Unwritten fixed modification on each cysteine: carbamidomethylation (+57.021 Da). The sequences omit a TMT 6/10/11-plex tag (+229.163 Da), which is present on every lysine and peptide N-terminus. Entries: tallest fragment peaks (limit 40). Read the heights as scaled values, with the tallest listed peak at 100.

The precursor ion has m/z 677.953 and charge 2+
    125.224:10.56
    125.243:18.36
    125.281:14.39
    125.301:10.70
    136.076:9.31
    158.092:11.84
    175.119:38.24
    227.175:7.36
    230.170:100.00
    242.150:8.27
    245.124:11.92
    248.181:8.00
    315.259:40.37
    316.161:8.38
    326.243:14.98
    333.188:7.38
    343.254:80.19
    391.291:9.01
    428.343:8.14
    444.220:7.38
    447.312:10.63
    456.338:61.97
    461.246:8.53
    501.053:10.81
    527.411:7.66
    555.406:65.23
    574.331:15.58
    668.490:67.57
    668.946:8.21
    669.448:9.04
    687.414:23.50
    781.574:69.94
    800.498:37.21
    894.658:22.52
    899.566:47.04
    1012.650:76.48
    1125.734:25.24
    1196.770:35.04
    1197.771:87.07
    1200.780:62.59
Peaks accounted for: {"158.092": "y(1)-NH3", "175.119": "y(1)", "227.175": "internal IL", "230.170": "cleaved tag", "242.150": "internal LQ", "245.124": "y(2)-NH3", "315.259": "a(1)", "316.161": "y(3)-NH3", "326.243": "internal LVI", "333.188": "y(3)", "343.254": "b(1)", "428.343": "a(2)", "444.220": "y(4)-NH3", "456.338": "b(2)", "461.246": "y(4)", "527.411": "a(3)", "555.406": "b(3)", "574.331": "y(5)", "668.490": "b(4)", "668.946": "prec-H2O++", "669.448": "prec-H2O++ M+1", "687.414": "y(6)", "781.574": "b(5)", "800.498": "y(7)", "894.658": "b(6)", "899.566": "y(8)", "1012.650": "y(9)"}
Candidates:
  LLVILLQASR | 99%
Molecular formula: C60[13C]4H116N15[15N]O15
Explained intensity: 74%
Cleavages seen: 8 of 9
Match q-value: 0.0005
Stretches of unproven order: A8-S9

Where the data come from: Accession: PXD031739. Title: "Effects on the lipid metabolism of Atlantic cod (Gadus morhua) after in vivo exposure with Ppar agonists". The sample derives from Gadus morhua. The sample: material: liver. Digestion enzyme: trypsin. Mass spectrometer: Q Exactive. Fragmentation method: HCD.